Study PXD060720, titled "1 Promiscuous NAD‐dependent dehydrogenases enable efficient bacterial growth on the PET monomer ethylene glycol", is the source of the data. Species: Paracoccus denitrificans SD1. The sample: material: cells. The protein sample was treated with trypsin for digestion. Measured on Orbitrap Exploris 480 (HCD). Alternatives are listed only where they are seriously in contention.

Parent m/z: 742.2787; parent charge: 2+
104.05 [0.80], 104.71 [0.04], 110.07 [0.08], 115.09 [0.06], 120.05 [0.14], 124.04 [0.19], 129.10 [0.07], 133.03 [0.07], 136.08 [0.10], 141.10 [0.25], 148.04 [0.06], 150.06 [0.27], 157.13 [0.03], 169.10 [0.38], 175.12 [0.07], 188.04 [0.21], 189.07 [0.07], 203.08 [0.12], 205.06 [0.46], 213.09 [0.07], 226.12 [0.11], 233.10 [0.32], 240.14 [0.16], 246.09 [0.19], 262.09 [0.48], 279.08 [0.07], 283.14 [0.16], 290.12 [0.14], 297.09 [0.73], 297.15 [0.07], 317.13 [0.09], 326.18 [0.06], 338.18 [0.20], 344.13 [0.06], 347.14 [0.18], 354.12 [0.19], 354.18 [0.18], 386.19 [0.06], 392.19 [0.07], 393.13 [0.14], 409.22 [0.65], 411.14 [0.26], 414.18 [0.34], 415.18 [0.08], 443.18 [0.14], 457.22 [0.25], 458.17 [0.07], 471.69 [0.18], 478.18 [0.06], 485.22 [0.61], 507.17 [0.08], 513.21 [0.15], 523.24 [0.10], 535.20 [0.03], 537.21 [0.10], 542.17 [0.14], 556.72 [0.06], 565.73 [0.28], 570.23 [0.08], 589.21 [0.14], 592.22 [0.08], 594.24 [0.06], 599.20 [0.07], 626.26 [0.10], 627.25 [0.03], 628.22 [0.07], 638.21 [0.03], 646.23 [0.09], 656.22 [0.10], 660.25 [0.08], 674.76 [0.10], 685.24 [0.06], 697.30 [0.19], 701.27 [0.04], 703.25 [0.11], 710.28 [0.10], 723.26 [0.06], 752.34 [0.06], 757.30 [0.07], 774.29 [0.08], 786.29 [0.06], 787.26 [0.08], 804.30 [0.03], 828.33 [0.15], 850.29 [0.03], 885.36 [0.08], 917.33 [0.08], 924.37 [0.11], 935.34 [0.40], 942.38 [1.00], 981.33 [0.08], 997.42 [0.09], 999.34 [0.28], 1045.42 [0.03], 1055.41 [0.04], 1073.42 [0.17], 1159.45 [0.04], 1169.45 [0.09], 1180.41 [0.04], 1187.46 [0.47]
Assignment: APAGGMPDMGGMGGM(ox)M, probability 95%
Chemical formula: C57H94N16O20S5
Calculated mass: 1482.5434 Da
Precursor mass error: -0.4 ppm
Share of listed intensity explained: 70%
Backbone bonds with an ion: 13 of 15
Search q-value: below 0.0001
Source protein: Chaperonin GroEL (groEL1, A1B877)
Taxon: Paracoccus denitrificans
Precursor neutral mass: 1482.543 Da
Explained peaks:
* 104.05 = imm(M)
* 141.10 = a2+
* 150.06 = y1+
* 169.10 = b2+
* 189.07 = int. GM
* 205.06 = int. GM(ox)
* 213.09 = int. PD
* 226.12 = int. PAG
* 233.10 = y2-CH4SO+
* 240.14 = b3+
* 246.09 = int. GGM
* 262.09 = int. GGM(ox)
* 279.08 = y2-H2O+
* 283.14 = int. PAGG
* 290.12 = y3-CH4SO+
* 297.09 = y2+
* 297.15 = b4+
* 317.13 = int. AGGM
* 326.18 = a5+
* 344.13 = int. MPD
* 347.14 = y4-CH4SO+
* 354.12 = y3+
* 354.18 = b5+
* 393.13 = y4-H2O+
* 411.14 = y4+
* 414.18 = int. PAGGM
* 457.22 = a6+
* 458.17 = int. PDMGG
* 478.18 = y5-CH4SO+
* 485.22 = b6+
* 535.20 = y6-CH4SO+
* 542.17 = y5+
* 589.21 = int. PDMGGM
* 592.22 = y7-CH4SO+
* 599.20 = y6+
* 656.22 = y7+
* 697.30 = b8+
* 710.28 = parent-CH4SO++
* 723.26 = y8-CH4SO+
* 787.26 = y8+
* 828.33 = b9+
* 885.36 = b10+
* 924.37 = b11-H2O+
* 935.34 = y10-CH4SO+
* 942.38 = b11+
* 981.33 = y10-H2O+
* 999.34 = y10+
* 1055.41 = b12-H2O+
* 1073.42 = b12+
* 1169.45 = b14-H2O+
* 1187.46 = b14+